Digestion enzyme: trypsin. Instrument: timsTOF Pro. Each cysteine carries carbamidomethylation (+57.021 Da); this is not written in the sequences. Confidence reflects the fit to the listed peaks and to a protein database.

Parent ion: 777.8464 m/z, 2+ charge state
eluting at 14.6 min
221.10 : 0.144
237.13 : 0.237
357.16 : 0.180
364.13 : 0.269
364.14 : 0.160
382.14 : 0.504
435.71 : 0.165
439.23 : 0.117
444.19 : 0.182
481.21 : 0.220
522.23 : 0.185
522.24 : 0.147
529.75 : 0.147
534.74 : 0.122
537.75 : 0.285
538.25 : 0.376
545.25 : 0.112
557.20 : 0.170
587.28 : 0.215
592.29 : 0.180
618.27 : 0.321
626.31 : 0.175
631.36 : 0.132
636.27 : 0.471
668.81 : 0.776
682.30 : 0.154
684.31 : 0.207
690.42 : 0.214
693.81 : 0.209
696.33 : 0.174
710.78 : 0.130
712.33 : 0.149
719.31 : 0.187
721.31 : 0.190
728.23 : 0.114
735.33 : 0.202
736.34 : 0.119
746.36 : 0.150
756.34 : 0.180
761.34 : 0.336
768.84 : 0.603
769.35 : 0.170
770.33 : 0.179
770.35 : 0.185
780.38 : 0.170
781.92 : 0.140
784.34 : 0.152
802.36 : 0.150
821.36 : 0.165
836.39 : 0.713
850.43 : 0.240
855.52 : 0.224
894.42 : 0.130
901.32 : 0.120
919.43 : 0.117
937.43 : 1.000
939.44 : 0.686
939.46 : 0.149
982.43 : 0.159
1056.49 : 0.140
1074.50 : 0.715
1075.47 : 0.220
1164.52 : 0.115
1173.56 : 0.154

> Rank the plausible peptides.
MSYVHTTVNEMSR - very high, 99%

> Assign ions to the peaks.
937.43 y8
668.81 y11++
1074.50 y9
836.39 y7
768.84 precursor-H2O++
382.14 b3
636.27 y5
538.25 y9++ isotope
618.27 b5
537.75 y9++
364.13 b3-H2O
237.13 VH internal
481.21 b4
587.28 y10++
735.33 y6
719.31 b6
522.23 y4
1173.56 y10
802.36 b7-H2O
712.33 y12++
1056.49 y9-H2O
919.43 b8

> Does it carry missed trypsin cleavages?
Zero.

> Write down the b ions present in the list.
b3, b4, b5, b6 and b8.